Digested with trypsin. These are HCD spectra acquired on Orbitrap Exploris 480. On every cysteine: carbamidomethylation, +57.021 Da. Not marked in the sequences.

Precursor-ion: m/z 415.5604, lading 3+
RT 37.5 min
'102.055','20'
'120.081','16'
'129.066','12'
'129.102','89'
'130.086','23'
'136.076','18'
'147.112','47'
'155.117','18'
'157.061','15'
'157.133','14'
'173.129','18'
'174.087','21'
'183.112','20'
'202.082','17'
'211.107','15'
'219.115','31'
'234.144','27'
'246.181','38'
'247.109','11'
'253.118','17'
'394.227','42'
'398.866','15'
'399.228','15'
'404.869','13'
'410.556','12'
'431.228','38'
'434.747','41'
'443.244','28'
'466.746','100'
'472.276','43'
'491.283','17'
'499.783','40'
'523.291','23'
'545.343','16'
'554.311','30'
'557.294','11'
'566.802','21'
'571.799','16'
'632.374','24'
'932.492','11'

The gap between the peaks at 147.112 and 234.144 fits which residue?
Here the gap is 87.032, a match for serine (S) with its residue mass of 87.032.

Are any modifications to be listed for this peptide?
Yes. Modification list: oxidation on M1.

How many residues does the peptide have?
11 residues.

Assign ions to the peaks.
y1 (147.112); y2 (234.144); y5 (557.294); y8++ (443.244); y9++ (499.783); b2 (247.109); b4 (431.228); y1-H2O (129.102); y1-NH3 (130.086); b2-CH4SO (183.112); a2 (219.115); p-CH4SO+++ (394.227); imm E (102.055)

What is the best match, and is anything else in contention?
M(+15.99)VLATRPPESK
Match confidence: 99%

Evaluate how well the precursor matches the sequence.
The error is -0.1 ppm relative to the theoretical m/z of 415.5604.

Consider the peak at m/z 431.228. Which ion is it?
You are looking at b4 at m/z 431.228, which corresponds to the first 4 residues (MVLA), charge 1+.

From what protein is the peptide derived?
Colicin uptake protein TolR (BILFYP9_04857, A0A6N2XGI1, Bacteroides intestinalis), residues 127 to 137; it is shared, with other genes numbering 1.

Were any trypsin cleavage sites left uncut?
It has none.